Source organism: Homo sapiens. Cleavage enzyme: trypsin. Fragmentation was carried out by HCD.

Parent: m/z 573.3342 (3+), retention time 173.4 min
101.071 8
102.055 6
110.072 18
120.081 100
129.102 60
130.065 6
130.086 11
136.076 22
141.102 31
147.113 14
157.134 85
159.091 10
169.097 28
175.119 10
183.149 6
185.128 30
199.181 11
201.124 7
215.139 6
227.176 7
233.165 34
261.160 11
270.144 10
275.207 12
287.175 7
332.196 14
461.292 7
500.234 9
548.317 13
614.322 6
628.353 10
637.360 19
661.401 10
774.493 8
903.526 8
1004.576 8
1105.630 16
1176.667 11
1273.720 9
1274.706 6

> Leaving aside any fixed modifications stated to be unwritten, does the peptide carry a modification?
No, none.

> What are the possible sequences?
{"ALFLPATTEILSWKK": "99%"}

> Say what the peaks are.
102.055 imm. E | 120.081 imm. F | 129.102 y1-H2O | 130.086 y1-NH3 | 141.102 internal-PA-CO | 147.113 y1 | 157.134 a2 | 159.091 imm. W | 169.097 internal-PA | 185.128 b2 | 199.181 internal-IL-CO | 201.124 internal-LS | 227.176 internal-IL | 233.165 internal-LF-CO | 261.160 internal-LF | 270.144 internal-PAT | 275.207 y2 | 332.196 b3 | 461.292 y3 | 500.234 internal-PATTE | 548.317 y4 | 628.353 y11-H2O 2+ | 637.360 y11 2+ | 661.401 y5 | 774.493 y6 | 903.526 y7 | 1004.576 y8 | 1105.630 y9 | 1176.667 y10 | 1273.720 y11

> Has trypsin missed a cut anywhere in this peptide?
1; cleavage was missed after K14.

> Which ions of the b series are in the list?
b2 and b3.